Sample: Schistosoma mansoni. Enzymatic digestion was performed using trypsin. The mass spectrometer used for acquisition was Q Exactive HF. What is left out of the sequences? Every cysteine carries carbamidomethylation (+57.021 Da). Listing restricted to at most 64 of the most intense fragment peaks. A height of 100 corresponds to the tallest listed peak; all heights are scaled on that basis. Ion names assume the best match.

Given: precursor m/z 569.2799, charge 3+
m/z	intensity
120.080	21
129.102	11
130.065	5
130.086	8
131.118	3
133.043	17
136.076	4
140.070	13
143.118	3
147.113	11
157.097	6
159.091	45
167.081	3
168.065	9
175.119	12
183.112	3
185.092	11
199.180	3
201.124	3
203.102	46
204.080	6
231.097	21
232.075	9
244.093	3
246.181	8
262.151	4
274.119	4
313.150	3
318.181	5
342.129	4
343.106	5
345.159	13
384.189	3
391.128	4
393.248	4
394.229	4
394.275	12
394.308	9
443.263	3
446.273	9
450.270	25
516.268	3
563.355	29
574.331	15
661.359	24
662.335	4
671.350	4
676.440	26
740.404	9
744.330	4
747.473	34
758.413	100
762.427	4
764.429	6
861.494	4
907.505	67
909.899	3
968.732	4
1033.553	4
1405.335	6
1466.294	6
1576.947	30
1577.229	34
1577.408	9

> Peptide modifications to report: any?
No, nothing to report.

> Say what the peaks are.
175.119 -> y(1) +R, 262.151 -> y(2) +S, 446.273 -> y(4) +AI, 574.331 -> y(5) +Q, 661.359 -> y(6) +S, 758.413 -> y(7) +P, 516.268 -> y(9)++ +SW, 740.404 -> y(7)-H2O, 744.330 -> b(7)-H2O, 201.124 -> a(2), 313.150 -> internal-PSQ, 384.189 -> internal-PSQA, 120.080 -> imm. F, 159.091 -> imm. W

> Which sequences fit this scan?
LDQGNFSWPSQAISR
ID confidence: firm, 99%
Also possible: -
Probable second peptide in the scan: TECALLGFVK (2+), giving 147.113 -> y(1), 231.097 -> b(2), 246.181 -> y(2), 391.128 -> b(3), 393.248 -> y(3), 450.270 -> y(4), 563.355 -> y(5), 676.440 -> y(6), 747.473 -> y(7), 907.505 -> y(8)